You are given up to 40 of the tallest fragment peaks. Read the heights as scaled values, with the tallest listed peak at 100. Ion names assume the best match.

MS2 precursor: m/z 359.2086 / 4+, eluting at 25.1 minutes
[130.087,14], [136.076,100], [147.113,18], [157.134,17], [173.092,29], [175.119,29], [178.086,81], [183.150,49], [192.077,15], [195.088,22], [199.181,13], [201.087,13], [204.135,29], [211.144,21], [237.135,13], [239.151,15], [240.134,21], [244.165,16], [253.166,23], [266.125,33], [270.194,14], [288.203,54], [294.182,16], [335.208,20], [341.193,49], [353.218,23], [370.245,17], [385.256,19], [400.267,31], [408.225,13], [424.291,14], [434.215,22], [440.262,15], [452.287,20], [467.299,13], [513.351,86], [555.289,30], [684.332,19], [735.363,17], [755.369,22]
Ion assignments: 147.113: y1 +K | 204.135: y2 +G | 341.193: y3 +H | 440.262: y4 +V | 555.289: y5 +D | 684.332: y6 +E | 755.369: y7 +A | 370.245: b3 +QKL | 130.087: y1-NH3 | 239.151: b2-H2O | 240.134: b2-NH3 | 353.218: b3-NH3 | 452.287: b4-NH3
Matches:
#1 QKLVPLAEDVHGK: almost certain
PTMs: none
Formula: C64H108N18O19
Theoretical neutral mass: 1432.8038 Da
Share of listed intensity explained: 27%
Cleavages seen: 8 of 12
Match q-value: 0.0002
Taxon: Equus caballus
Observed mass: 1432.805 Da

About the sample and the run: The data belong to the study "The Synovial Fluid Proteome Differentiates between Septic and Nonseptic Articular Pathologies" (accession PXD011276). The sample analysed here came from Equus caballus. Synovial fluid treated with hyaluronidase, low-abundance proteins enriched with ProteoMiner beads, on-bead trypsin digestion with RapiGest; nano-LC C18 2 h gradient, Q Exactive HF positive DDA top12 HCD; Progenesis QI label-free quantification. The sample: material: synovial fluid; health: osteochondrosis; extract: ProteoMiner low-abundance protein enrichment, on-bead tryptic digest. Cleavage enzyme: trypsin.